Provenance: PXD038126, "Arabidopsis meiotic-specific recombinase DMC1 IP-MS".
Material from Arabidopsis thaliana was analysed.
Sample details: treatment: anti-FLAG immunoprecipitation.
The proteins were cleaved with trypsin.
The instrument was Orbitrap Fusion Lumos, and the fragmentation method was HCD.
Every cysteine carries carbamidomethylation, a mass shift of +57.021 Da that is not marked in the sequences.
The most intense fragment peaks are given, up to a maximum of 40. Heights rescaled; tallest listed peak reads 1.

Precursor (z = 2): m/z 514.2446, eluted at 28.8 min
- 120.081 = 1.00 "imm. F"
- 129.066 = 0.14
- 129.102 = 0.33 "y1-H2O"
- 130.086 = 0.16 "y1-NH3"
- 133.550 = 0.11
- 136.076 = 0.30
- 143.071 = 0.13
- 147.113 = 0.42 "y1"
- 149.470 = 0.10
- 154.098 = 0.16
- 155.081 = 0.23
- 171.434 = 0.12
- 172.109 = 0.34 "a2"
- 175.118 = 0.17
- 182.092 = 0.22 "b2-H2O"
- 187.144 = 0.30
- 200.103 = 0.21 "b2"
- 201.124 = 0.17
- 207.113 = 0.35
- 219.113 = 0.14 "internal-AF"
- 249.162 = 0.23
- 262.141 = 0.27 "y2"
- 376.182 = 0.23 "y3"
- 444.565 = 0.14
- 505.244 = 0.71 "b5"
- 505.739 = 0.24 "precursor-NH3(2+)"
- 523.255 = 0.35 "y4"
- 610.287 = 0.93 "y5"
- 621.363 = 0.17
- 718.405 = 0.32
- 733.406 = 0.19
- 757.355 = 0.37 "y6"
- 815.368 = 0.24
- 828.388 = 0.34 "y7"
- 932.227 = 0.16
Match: QAAFSFNDK (very strong, 99%)
Mods: none; Molecular formula: C46H66N12O15; Cleavages seen: 7 of 8; Neutral mass: 1026.475 Da; Order taken from the database: Q1-A2